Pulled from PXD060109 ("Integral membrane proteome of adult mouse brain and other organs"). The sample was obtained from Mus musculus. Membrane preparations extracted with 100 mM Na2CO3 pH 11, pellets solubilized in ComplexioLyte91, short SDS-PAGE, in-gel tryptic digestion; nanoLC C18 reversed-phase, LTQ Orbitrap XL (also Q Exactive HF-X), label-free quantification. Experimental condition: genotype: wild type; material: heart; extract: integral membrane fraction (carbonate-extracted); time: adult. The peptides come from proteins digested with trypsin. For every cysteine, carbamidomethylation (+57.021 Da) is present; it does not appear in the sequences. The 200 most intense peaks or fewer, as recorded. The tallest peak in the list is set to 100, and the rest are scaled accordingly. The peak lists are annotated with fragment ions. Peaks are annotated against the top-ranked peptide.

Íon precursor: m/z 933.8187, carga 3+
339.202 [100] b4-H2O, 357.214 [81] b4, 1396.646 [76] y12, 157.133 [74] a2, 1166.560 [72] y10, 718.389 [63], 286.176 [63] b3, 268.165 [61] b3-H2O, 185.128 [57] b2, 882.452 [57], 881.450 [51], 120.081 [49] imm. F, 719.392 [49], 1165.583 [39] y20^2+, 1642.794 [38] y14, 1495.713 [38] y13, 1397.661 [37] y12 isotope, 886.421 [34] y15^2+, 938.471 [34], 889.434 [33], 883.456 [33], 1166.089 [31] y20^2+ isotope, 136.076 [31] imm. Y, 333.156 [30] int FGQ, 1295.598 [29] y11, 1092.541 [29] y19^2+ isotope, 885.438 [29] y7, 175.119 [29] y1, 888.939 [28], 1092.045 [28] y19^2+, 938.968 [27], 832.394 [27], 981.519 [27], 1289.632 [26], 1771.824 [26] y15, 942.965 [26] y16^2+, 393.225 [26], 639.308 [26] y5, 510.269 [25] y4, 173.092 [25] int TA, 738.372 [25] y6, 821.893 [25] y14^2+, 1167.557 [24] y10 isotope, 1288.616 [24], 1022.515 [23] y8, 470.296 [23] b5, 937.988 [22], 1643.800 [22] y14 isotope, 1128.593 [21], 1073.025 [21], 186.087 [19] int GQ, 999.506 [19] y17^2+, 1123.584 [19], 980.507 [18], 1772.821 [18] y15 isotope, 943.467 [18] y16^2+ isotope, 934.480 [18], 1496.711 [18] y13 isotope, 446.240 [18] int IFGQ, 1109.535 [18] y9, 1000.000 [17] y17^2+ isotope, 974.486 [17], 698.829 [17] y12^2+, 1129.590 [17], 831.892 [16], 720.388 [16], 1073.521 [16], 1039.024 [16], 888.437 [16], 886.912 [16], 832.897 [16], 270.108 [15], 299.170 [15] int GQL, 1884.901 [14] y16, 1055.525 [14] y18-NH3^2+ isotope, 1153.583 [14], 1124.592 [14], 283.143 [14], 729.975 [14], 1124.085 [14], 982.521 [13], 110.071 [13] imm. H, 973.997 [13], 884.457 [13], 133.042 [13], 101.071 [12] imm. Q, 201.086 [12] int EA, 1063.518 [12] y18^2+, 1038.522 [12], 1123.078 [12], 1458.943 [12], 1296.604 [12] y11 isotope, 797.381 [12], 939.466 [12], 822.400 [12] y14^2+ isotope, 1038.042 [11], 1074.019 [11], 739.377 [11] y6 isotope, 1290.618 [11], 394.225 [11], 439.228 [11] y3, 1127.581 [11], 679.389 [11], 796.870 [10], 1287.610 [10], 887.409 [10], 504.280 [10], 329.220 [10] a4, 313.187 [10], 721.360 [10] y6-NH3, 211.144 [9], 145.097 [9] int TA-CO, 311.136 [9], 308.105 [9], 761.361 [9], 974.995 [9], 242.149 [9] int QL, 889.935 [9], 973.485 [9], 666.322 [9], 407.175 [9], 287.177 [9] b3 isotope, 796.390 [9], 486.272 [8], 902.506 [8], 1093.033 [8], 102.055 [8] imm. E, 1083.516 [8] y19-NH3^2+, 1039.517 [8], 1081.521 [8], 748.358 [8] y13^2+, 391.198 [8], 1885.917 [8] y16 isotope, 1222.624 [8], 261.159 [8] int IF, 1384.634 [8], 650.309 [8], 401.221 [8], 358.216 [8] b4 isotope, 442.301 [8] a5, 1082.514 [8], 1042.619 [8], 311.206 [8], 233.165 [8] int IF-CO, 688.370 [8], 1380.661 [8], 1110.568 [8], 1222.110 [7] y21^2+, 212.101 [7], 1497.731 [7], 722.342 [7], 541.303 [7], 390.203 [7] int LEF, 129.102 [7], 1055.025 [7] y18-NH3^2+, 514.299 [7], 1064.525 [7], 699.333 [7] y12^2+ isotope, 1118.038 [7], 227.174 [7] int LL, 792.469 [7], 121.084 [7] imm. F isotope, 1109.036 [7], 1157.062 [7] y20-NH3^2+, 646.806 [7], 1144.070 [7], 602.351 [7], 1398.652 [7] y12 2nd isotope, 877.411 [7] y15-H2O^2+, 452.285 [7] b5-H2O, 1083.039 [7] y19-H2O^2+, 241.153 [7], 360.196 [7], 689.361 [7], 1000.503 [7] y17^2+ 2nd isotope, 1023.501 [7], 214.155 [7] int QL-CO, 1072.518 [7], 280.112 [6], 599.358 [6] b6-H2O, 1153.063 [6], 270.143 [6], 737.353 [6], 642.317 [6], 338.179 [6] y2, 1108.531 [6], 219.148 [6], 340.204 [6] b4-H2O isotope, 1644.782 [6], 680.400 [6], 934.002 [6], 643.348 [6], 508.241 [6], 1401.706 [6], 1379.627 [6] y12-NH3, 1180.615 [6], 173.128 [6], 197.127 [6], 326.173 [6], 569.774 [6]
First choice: AITAIFGQLLEFVTEGSHFVEATYR
ID confidence: 99%
Other candidates: none
PTMs: none; Elemental formula: C130H195N31O38; Calculated mass: 2798.4279 Da; Error: +2.3 ppm; Explained intensity: 55%; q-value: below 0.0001; Source protein: Mitofusin-1 (Mfn1, Q811U4); Taxon: Mus musculus; Precursor neutral mass: 2798.434 Da
Probably mixed in: YFAGNLASGGAAGATSLCFVYPLDFAR (3+), giving 311.136 -> b2, 393.225 -> y3, 666.322 -> b6, 718.389 -> y6, 881.450 -> y7, 1127.581 -> y9, 1287.610 -> y10